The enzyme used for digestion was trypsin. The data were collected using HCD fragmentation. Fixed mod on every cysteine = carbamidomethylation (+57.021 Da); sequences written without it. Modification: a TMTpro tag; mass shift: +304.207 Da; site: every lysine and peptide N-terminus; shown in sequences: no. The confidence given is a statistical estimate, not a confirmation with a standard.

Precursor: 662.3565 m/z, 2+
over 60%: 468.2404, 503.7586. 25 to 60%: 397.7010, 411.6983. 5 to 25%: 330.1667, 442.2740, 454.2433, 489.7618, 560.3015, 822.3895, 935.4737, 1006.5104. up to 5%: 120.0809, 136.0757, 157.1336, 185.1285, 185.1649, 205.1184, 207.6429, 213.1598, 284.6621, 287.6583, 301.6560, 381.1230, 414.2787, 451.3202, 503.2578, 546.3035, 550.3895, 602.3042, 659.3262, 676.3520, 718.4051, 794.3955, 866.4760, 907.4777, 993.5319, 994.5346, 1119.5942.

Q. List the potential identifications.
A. HCGYLALVS
Chance of being right: 99%

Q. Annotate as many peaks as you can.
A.
b6++: 503.7586
b5++: 468.2404
b4++: 411.6983
b6: 1006.5104
b7++: 560.3015
b4: 822.3895
b1: 442.2740
b5: 935.4737
b3: 659.3262
b7: 1119.5942
internal LV-CO: 185.1649
a4: 794.3955
immonium Y: 136.0757
y2: 205.1184
internal LV: 213.1598
b2: 602.3042
internal LA: 185.1285
a5: 907.4777
a1: 414.2787
internal CGY: 381.1230
internal LA-CO: 157.1336

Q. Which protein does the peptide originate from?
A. ATP-dependent 6-phosphofructokinase, liver type (Pfkl, P12382), residues 211 to 219 (not unique: other genes encoding it, 1).

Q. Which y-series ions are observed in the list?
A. y2.

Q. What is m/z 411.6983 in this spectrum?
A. The identity of the m/z 411.6983 peak is b4++: the first 4 residues (HCGY), charge 2+.

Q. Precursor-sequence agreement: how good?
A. The theoretical m/z is 662.3562, which gives an error of +0.5 ppm.